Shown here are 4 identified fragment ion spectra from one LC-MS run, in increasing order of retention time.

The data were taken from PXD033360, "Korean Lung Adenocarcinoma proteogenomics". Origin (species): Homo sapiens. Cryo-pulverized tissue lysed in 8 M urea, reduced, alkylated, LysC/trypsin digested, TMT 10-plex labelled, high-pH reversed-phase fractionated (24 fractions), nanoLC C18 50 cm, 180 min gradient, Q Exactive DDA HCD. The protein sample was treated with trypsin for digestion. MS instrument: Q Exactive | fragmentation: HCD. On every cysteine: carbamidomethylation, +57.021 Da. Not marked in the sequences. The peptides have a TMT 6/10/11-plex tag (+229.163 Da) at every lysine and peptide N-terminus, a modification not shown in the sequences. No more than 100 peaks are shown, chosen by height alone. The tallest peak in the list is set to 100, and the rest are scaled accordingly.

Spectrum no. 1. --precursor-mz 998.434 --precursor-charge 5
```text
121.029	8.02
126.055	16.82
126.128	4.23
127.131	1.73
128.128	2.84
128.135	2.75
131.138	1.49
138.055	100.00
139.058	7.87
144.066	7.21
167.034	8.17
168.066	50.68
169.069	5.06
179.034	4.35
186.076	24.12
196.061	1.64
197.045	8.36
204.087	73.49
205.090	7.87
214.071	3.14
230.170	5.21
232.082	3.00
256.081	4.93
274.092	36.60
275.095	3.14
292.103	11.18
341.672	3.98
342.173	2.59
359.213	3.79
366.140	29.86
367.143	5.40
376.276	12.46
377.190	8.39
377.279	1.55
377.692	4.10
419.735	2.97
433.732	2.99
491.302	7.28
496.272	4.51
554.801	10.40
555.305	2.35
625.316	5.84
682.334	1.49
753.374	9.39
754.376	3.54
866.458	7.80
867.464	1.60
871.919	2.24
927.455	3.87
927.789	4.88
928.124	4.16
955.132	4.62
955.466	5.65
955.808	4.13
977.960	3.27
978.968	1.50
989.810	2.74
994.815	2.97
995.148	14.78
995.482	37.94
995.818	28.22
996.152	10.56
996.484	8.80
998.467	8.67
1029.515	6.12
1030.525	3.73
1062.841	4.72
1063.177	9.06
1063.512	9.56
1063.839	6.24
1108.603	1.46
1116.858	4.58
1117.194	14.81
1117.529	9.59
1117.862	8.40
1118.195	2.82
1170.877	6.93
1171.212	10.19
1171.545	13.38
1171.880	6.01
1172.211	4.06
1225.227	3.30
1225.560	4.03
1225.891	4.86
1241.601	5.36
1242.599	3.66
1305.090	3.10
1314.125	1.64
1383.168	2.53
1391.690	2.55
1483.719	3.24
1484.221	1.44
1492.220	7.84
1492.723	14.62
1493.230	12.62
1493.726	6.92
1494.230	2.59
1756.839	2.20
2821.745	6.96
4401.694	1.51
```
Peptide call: EHEGAIYPDNTTDFQRADDK with an N-glycan of about 2206 Da, composition not settled, taking the precursor as the M+2 isotope peak, 90%
Observed mass: 4987.134 Da
Interpreted peaks: 126.128 tag reporter | 127.131 tag reporter | 128.128 tag reporter | 128.135 tag reporter | 131.138 tag reporter | 138.055 HexNAc fragment | 139.058 HexNAc fragment 13C | 144.066 HexNAc fragment | 168.066 HexNAc-2H2O | 169.069 HexNAc-2H2O 13C | 186.076 HexNAc-H2O | 204.087 HexNAc | 205.090 HexNAc 13C | 230.170 whole tag | 274.092 NeuAc-H2O | 275.095 NeuAc-H2O 13C | 292.103 NeuAc | 341.672 b4++ | 342.173 b4++ 13C | 359.213 b1+ | 366.140 HexHexNAc | 367.143 HexHexNAc 13C | 376.276 y1+ | 377.190 b5++ | 377.279 y1+ 13C | 377.692 b5++ 13C | 433.732 b6++ | 491.302 y2+ | 496.272 b2+ | 554.801 y7++ | 555.305 y7++ 13C | 625.316 b3+ | 682.334 b4+ | 753.374 b5+ | 754.376 b5+ 13C | 866.458 b6+ | 867.464 b6+ 13C | 927.455 Y0+++ | 927.789 Y0+++ 13C | 928.124 Y0+++ 13C2 | 995.148 Y1+++ | 995.482 Y1+++ 13C | 995.818 Y1+++ 13C2 | 996.152 Y1+++ 13C3 | 1029.515 b7+ | 1030.525 b7+ 13C | 1062.841 Y2+++ | 1063.177 Y2+++ 13C | 1063.512 Y2+++ 13C2 | 1063.839 Y2+++ 13C3 | 1108.603 y7+ | 1116.858 Y3+++ | 1117.194 Y3+++ 13C | 1117.529 Y3+++ 13C2 | 1117.862 Y3+++ 13C3 | 1170.877 Y4+++ | 1171.212 Y4+++ 13C | 1171.545 Y4+++ 13C2 | 1171.880 Y4+++ 13C3 | 1241.601 b9+ | 1242.599 b9+ 13C | 1492.220 Y1++ | 1492.723 Y1++ 13C | 1493.230 Y1++ 13C2 | 1493.726 Y1++ 13C3

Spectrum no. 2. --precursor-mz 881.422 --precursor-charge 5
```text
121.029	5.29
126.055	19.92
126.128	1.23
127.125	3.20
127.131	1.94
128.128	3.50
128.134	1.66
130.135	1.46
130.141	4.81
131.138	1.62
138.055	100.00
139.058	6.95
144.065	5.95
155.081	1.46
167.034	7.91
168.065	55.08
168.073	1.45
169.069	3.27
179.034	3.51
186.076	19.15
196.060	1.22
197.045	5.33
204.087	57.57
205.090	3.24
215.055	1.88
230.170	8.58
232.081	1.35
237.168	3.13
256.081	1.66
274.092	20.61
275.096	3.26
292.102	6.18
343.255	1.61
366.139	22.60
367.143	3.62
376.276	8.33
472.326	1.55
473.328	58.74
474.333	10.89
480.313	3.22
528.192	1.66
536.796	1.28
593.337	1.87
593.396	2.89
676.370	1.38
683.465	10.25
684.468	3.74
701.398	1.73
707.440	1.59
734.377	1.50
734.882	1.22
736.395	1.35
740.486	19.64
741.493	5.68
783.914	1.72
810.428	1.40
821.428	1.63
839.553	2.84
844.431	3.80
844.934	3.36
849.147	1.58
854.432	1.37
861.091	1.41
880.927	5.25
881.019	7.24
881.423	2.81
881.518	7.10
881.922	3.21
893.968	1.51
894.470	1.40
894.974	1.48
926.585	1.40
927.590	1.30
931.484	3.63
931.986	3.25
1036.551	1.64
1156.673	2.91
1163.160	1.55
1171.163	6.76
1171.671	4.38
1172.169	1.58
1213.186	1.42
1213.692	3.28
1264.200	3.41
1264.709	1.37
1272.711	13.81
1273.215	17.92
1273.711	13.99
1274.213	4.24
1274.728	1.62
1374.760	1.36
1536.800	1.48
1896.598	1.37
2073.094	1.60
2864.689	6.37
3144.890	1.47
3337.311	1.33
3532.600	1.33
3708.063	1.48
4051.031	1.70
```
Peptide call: LHINHNNLTESVGPLPK with an N-glycan of about 2061 Da, composition not settled, taking the precursor as the M+1 isotope peak, 90%
Observed mass: 4402.074 Da
Interpreted peaks: 126.128 tag reporter | 127.125 tag reporter | 127.131 tag reporter | 128.128 tag reporter | 128.134 tag reporter | 130.135 tag reporter | 130.141 tag reporter | 131.138 tag reporter | 138.055 HexNAc fragment | 139.058 HexNAc fragment 13C | 144.065 HexNAc fragment | 155.081 int GP | 168.065 HexNAc-2H2O | 169.069 HexNAc-2H2O 13C | 186.076 HexNAc-H2O | 204.087 HexNAc | 205.090 HexNAc 13C | 230.170 whole tag | 237.168 y2++ | 343.255 b1+ | 366.139 HexHexNAc | 367.143 HexHexNAc 13C | 376.276 y1+ | 473.328 y2+ | 474.333 y2+ 13C | 480.313 b2+ | 528.192 Hex2HexNAc | 536.796 b7++ | 593.337 b8++ | 593.396 b3+ | 683.465 y4+ | 684.468 y4+ 13C | 707.440 b4+ | 740.486 y5+ | 741.493 y5+ 13C | 821.428 b13-NH3++ | 839.553 y6+ | 926.585 y7+ | 927.590 y7+ 13C | 1156.673 y9+ | 1171.163 Y0++ | 1171.671 Y0++ 13C | 1172.169 Y0++ 13C2 | 1272.711 Y1++ | 1273.215 Y1++ 13C | 1273.711 Y1++ 13C2 | 1274.213 Y1++ 13C3

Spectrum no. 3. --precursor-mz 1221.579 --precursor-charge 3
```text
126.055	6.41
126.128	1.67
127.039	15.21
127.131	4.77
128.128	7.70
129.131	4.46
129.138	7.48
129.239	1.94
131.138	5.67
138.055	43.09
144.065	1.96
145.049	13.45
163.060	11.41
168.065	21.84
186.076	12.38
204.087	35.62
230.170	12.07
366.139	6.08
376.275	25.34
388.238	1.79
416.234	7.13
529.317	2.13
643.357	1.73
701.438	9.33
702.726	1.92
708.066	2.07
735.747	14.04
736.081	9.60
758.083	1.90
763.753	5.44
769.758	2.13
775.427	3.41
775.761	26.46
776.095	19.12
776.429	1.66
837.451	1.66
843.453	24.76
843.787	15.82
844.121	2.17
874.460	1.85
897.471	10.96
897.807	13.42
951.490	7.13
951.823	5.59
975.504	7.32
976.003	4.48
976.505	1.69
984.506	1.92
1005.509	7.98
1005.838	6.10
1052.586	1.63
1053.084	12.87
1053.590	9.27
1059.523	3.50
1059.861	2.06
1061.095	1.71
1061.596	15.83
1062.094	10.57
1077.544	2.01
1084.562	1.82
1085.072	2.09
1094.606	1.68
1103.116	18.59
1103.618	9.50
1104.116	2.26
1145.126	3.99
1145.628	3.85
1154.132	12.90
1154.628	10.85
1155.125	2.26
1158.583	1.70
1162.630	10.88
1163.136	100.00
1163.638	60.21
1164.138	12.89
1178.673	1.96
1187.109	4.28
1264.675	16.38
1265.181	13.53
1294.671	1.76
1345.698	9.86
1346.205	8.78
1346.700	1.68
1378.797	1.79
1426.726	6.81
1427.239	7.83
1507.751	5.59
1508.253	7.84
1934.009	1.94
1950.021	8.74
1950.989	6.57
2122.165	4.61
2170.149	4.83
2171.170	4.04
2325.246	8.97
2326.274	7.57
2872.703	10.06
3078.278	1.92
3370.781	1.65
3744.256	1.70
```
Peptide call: GELN[+1540.5285]TSIFSSRPIDK, 90%
Modifications: an N-glycan of composition HexNAc2Hex7 on N4 | Theoretical neutral mass: 3661.7121 Da | Explained intensity: 69% | Protein: Prenylcysteine oxidase 1 (PCYOX1, Q9UHG3) | Observed mass: 3661.715 Da | Order taken from the database: G1-E2, S6-I7, F8-R11, P12-D14
Interpreted peaks: 126.128 tag reporter | 127.131 tag reporter | 128.128 tag reporter | 129.131 tag reporter | 129.138 tag reporter | 131.138 tag reporter | 138.055 HexNAc fragment | 144.065 HexNAc fragment | 168.065 HexNAc-2H2O | 186.076 HexNAc-H2O | 204.087 HexNAc | 230.170 whole tag | 366.139 HexHexNAc | 376.275 y1+ | 388.238 a2+ | 416.234 b2+ | 529.317 b3+ | 643.357 b4+ | 701.438 y4+ | 708.066 Y0+++ | 775.761 Y1+++ | 776.095 Y1+++ 13C | 776.429 Y1+++ 13C2 | 843.453 Y2+++ | 843.787 Y2+++ 13C | 844.121 Y2+++ 13C2 | 897.471 Y3+++ | 897.807 Y3+++ 13C | 951.490 Y4+++ | 951.823 Y4+++ 13C | 1005.509 Y5+++ | 1005.838 Y5+++ 13C | 1061.596 Y0++ | 1062.094 Y0++ 13C | 1163.136 Y1++ | 1163.638 Y1++ 13C | 1164.138 Y1++ 13C2 | 1178.673 y8+ | 1264.675 Y2++ | 1265.181 Y2++ 13C | 1345.698 Y3++ | 1346.205 Y3++ 13C | 1346.700 Y3++ 13C2 | 1378.797 y10+ | 1426.726 Y4++ | 1427.239 Y4++ 13C | 1507.751 Y5++ | 1508.253 Y5++ 13C

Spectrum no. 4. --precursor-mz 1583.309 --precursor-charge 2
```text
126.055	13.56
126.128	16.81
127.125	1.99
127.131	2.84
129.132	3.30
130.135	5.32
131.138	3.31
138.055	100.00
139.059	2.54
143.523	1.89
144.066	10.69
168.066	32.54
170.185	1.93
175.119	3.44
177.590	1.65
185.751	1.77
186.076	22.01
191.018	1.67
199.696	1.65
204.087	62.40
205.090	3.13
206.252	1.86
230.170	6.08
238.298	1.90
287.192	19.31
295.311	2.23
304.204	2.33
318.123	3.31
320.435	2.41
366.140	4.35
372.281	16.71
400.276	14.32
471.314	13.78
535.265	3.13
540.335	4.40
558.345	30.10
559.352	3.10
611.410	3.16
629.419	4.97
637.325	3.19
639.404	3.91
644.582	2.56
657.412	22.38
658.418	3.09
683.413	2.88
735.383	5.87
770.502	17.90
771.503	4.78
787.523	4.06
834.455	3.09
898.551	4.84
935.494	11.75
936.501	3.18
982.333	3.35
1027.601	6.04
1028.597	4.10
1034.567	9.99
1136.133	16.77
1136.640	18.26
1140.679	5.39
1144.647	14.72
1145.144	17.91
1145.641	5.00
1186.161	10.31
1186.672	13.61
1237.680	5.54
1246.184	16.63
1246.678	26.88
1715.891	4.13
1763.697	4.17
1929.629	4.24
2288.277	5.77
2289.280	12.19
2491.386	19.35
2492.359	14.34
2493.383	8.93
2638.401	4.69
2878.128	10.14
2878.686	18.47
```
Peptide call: GIASVLQELNVTVVTSLCR, glycosylated (about 876 Da of glycan, composition uncertain), taking the precursor as the M+1 isotope peak, 90%
Observed mass: 3164.603 Da
Interpreted peaks: 126.128 tag reporter | 127.125 tag reporter | 127.131 tag reporter | 129.132 tag reporter | 130.135 tag reporter | 131.138 tag reporter | 138.055 HexNAc fragment | 139.059 HexNAc fragment 13C | 144.066 HexNAc fragment | 168.066 HexNAc-2H2O | 175.119 y1+ | 186.076 HexNAc-H2O | 204.087 HexNAc | 205.090 HexNAc 13C | 230.170 whole tag | 287.192 b1+ | 318.123 y2-NH3+ | 366.140 HexHexNAc | 372.281 a2+ | 400.276 b2+ | 471.314 b3+ | 535.265 y4+ | 540.335 b4-H2O+ | 558.345 b4+ | 559.352 b4+ 13C | 629.419 a5+ | 639.404 b5-H2O+ | 657.412 b5+ | 658.418 b5+ 13C | 735.383 y6+ | 770.502 b6+ | 771.503 b6+ 13C | 834.455 y7+ | 898.551 b7+ | 935.494 y8+ | 936.501 y8+ 13C | 1027.601 b8+ | 1028.597 b8+ 13C | 1034.567 y9+ | 1140.679 b9+ | 1144.647 Y0++ | 1145.144 Y0++ 13C | 1145.641 Y0++ 13C2 | 1246.184 Y1++ | 1246.678 Y1++ 13C | 2288.277 Y0+ | 2289.280 Y0+ 13C | 2491.386 Y1+